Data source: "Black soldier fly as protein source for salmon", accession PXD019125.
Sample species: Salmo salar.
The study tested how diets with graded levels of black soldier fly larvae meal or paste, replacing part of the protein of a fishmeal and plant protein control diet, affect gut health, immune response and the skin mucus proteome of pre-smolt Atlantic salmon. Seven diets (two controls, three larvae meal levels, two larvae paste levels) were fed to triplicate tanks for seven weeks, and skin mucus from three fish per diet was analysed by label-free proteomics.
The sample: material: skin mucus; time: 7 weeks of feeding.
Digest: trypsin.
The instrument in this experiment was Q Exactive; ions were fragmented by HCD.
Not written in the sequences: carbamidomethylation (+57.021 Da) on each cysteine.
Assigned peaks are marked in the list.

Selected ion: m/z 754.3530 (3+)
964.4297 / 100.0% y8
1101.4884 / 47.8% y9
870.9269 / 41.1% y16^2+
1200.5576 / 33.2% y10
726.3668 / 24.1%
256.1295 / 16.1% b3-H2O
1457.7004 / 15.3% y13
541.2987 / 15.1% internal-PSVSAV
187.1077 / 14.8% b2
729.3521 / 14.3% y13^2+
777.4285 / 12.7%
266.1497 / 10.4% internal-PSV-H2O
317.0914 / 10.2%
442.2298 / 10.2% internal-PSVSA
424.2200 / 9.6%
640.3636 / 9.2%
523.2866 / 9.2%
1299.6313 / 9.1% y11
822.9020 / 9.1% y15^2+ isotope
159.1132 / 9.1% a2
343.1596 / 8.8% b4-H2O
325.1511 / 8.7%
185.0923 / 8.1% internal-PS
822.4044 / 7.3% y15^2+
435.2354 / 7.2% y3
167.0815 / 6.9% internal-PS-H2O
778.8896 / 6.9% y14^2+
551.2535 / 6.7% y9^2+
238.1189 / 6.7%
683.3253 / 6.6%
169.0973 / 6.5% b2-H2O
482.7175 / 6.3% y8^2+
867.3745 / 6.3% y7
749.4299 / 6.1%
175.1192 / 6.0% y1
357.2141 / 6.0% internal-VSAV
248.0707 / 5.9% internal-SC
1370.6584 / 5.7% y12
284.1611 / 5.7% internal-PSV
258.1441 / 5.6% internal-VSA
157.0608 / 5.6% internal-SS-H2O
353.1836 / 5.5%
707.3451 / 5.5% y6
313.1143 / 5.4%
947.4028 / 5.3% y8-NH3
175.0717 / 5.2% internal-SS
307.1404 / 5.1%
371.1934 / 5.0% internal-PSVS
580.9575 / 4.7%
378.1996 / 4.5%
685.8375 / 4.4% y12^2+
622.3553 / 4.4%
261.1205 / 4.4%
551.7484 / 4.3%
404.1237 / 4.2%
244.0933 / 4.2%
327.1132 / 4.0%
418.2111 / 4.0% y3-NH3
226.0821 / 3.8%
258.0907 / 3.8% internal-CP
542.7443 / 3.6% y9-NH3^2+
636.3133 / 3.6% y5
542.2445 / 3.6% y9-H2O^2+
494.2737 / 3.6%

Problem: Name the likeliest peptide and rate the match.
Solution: VSSSCPSVSAVVHPCASNPYR, probability 0.99

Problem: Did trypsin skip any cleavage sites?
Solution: Count: 0.

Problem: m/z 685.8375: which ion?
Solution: mz=685.8375; ion=y12^2+; description=the last 12 residues (AVVHPCASNPYR), charge 2+

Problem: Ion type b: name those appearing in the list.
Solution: b2.